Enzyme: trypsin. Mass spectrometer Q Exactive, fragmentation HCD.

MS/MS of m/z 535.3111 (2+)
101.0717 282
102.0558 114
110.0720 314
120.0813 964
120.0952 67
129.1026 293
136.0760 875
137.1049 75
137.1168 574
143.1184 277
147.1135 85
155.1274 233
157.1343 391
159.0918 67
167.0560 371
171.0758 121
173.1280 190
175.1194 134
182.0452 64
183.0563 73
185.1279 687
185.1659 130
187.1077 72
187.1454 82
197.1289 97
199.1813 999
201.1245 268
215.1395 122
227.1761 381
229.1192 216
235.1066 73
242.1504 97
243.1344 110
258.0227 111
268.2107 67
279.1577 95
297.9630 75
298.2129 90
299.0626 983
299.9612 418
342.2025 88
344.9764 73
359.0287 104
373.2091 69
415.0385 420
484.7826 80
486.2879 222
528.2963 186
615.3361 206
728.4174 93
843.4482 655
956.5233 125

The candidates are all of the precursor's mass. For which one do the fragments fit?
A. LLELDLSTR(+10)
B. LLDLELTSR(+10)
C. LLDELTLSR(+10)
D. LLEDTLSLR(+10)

B, sequence LLDLELTSR(+10).

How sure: very high
Identified fragments:
a_2 199.18
y_1 185.13
y_7 843.45
b_2 227.18
y_4 486.29
y_5 615.34
y_8 956.52
imm E 102.06
y_6 728.42
b_3 342.20
y_3 373.21